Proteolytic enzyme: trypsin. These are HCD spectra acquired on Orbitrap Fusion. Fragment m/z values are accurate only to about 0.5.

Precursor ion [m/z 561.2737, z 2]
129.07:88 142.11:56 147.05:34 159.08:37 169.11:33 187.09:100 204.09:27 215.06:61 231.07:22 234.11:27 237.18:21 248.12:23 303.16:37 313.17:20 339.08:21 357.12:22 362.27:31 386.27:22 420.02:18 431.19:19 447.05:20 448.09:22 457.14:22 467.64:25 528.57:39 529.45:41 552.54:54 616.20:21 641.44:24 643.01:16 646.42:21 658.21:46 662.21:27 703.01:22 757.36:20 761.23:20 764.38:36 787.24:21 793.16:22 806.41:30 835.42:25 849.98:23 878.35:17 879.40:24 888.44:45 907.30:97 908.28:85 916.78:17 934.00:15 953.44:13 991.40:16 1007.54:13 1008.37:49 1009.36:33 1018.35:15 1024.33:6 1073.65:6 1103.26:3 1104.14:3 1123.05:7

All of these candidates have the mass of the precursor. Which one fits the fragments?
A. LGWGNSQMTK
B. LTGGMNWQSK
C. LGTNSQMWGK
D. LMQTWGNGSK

B, peptide LTGGMNWQSK. Compare the matched b and y ions: 5 for A, 10 for B, 5 for C and 4 for D.

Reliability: 99%
Interpreted peaks:
* 129.07 = y1-H2O
* 147.05 = y1
* 159.08 = W immonium
* 187.09 = a2
* 215.06 = b2
* 234.11 = y2
* 362.27 = y3
* 552.54 = precursor-H2O^2
* 662.21 = y5
* 793.16 = y6
* 888.44 = b8
* 907.30 = y8
* 991.40 = y9-NH3
* 1008.37 = y9
* 1009.36 = y9 13C